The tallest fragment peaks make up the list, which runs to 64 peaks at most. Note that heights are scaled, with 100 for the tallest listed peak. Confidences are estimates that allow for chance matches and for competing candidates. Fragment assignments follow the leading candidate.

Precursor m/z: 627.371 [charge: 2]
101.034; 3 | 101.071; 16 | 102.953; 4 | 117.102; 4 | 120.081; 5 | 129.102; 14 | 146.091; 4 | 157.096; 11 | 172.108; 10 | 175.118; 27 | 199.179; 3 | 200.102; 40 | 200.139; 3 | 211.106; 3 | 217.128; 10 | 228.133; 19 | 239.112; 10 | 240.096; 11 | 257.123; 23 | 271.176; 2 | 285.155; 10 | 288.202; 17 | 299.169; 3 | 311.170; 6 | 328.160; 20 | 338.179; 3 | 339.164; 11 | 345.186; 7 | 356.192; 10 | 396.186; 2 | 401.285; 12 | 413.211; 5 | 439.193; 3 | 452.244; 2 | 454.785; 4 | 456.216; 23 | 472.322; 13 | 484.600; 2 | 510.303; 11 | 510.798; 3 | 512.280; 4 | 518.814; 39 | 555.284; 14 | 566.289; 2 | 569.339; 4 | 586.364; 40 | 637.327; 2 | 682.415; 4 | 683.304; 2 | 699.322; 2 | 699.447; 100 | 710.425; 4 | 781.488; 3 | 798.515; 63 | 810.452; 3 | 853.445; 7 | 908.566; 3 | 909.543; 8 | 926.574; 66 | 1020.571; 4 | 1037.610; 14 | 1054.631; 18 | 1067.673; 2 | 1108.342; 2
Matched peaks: 699.447 y6, 926.574 y8, 798.515 y7, 200.102 b2, 586.364 y5, 175.118 y1, 257.123 int(QQ), 456.216 b4, 328.160 b3, 228.133 int(VQ), 1054.631 y9, 288.202 y2, 101.071 imm(Q), 1037.610 y9-NH3, 555.284 b5, 472.322 y4, 401.285 y3, 172.108 a2, 356.192 int(VQQ), 909.543 y8-NH3, 853.445 b8, 682.415 y6-NH3, 569.339 y5-NH3, 299.169 int(LNA), 781.488 y7-NH3, 101.034 b1, 200.139 int(VQ-CO), 439.193 b4-NH3, 271.176 y2-NH3
Assignment: [Carbamyl]-GVQQVLNALIR [90%]
Mods: carbamylation on the N-terminus; Molecular formula: C54H96N18O16; Calculated monoisotopic mass: 1252.7252 Da; Intensity explained: 73%; Bonds covered: 10 of 10; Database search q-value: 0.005; Protein: Aminotransferase class I/classII large domain-containing protein (AXG93_4689s1670, A0A176WKI5); Species: Marchantia polymorpha; Order taken from the database: none

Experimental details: Sample: Marchantia polymorpha. Sample details: run type: fraction series; material: thallus with rhizoids; pooled conditions: Tak-1, Tak-2, Mpfer-1, Mpmri-1; extract: strong cation exchange fractionation; fraction: SCX fraction 6. Digest: trypsin. MS instrument: Q Exactive Plus | fragmentation: HCD.